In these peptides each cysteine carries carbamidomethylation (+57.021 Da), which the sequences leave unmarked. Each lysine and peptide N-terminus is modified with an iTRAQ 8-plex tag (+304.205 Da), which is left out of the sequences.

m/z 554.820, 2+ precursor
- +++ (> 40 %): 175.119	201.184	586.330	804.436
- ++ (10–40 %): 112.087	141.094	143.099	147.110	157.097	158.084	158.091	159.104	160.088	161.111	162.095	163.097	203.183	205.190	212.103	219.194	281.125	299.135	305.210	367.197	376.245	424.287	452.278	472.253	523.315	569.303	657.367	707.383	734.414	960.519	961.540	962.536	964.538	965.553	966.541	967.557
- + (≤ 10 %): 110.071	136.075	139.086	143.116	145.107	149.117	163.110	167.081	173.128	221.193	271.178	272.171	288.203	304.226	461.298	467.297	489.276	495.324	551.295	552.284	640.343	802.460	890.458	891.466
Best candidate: FAPNSIR
Match probability: 99%
Modified residues: only the fixed ones
Calculated mass: 1107.6343 Da
Explained intensity: 36%
Bonds covered: 6 of 6
Protein's organism: Phaeodactylum tricornutum
Fragment annotation: y1 175.12, y2 288.20, y4 489.28, y5 586.33, y6 657.37, b1 452.28, b2 523.32, b4 734.41, y1-NH3 158.09, y2-NH3 271.18, y4-NH3 472.25, y5-NH3 569.30, y6-NH3 640.34, a1 424.29, a2 495.32, int(PNS-H2O) 281.13, int(PNS) 299.14, immonium R-NH3 112.09, tag ion 305.21

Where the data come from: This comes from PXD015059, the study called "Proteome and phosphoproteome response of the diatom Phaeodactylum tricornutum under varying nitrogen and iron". Taxonomy: Phaeodactylum tricornutum. Protein digestion was performed with trypsin. The data come from LTQ Orbitrap Velos.